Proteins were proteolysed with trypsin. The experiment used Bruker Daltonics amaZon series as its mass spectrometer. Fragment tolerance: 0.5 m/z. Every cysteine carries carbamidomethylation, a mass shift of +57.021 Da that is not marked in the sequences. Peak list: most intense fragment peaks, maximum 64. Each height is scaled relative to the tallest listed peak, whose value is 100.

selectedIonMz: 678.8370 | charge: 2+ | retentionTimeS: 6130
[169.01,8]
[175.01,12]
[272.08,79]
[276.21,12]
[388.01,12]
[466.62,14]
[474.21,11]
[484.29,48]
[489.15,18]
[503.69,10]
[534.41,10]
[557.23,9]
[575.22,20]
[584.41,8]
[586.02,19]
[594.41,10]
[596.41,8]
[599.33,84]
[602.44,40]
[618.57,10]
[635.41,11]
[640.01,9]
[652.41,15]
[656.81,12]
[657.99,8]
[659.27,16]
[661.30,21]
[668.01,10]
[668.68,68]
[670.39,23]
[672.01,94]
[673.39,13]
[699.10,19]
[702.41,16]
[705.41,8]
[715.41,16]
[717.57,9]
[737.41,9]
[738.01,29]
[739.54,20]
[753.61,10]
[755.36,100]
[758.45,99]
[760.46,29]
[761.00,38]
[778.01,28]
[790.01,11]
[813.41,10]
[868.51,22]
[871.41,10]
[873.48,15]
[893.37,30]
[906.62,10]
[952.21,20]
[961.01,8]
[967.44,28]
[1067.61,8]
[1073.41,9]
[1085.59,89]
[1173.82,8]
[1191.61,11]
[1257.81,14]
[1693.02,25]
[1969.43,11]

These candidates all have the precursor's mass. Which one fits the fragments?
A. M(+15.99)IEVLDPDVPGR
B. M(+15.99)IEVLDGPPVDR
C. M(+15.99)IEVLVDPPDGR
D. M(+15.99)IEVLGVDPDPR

D, i.e. M(+15.99)IEVLGVDPDPR. Matched b and y fragment ions: 9 for A, 11 for B, 7 for C and 13 for D.

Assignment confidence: almost certain, 99%
Annotated peaks: 175.01 y1; 272.08 y2; 484.29 y4; 489.15 b4; 584.41 b5-H2O; 596.41 y11-H2O^2+; 599.33 y5; 602.44 b5; 659.27 b6; 737.41 y7-H2O; 755.36 y7; 758.45 b7; 868.51 y8; 873.48 b8; 967.44 y9; 1067.61 b10-H2O; 1085.59 b10; 1191.61 y11-H2O